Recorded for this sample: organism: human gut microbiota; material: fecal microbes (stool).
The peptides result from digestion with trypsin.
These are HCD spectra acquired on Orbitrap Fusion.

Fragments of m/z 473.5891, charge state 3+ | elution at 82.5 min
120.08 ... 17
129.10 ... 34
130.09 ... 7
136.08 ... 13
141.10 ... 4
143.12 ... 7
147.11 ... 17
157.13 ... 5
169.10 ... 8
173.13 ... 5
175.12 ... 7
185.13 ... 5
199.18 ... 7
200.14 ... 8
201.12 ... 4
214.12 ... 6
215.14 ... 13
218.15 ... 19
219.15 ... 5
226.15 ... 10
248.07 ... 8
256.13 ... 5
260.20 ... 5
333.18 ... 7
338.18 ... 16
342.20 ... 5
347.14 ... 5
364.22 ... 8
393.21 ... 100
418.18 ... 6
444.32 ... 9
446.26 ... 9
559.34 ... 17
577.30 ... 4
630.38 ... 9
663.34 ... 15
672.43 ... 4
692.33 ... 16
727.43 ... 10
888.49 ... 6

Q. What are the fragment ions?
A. 129.10 y1-H2O, 130.09 y1-NH3, 136.08 immonium Y, 147.11 y1, 200.14 b2, 201.12 y2-NH3, 218.15 y2, 333.18 y3, 342.20 internal LLD, 364.22 y7 2+, 446.26 y4, 559.34 y5, 577.30 b5, 630.38 y6, 692.33 b6, 727.43 y7

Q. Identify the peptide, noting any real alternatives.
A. AKYDVDPALLDAK
Certainty: very high

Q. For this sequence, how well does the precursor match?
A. The calculated m/z comes out at 473.5890, for an error of +0.1 ppm.